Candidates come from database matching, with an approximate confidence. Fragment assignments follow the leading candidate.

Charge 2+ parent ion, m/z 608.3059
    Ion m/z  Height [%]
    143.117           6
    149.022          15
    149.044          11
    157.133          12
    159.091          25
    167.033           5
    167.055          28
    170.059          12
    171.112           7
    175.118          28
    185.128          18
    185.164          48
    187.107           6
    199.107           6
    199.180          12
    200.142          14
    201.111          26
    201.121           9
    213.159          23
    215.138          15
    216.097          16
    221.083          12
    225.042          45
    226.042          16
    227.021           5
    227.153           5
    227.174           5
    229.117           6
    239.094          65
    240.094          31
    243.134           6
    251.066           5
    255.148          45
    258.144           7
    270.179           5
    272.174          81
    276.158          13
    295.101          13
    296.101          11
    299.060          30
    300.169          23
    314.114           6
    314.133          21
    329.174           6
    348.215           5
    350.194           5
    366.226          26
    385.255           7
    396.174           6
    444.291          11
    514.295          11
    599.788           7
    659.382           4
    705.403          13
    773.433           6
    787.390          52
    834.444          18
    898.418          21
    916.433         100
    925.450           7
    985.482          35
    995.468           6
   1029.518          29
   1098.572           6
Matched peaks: y1 +R at 175.118 | y2 +P at 272.174 | y3 +L at 385.255 | y4 +E at 514.295 | y7 +GSQ(deam) at 787.390 | y8 +Q(deam) at 916.433 | y9 +L at 1029.518 | b2 +WL at 300.169 | y8-H2O at 898.418 | precursor-NH3^2+ at 599.788 | immonium W at 159.091
Assignment: WLQ(deam)GSQ(deam)ELPR
ID confidence: very strong, 99%
Runners-up: none in contention
Modified residues: deamidation on Q3 and deamidation on Q6; Explained intensity: 33%; Bond coverage: 7 of 9; Neutral mass: 1214.597 Da

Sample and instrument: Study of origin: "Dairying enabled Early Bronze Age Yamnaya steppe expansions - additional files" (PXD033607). Sample conditions: organism: Homo sapiens; material: dental calculus. Digest: trypsin. Spectra were recorded on Q Exactive HF using HCD fragmentation.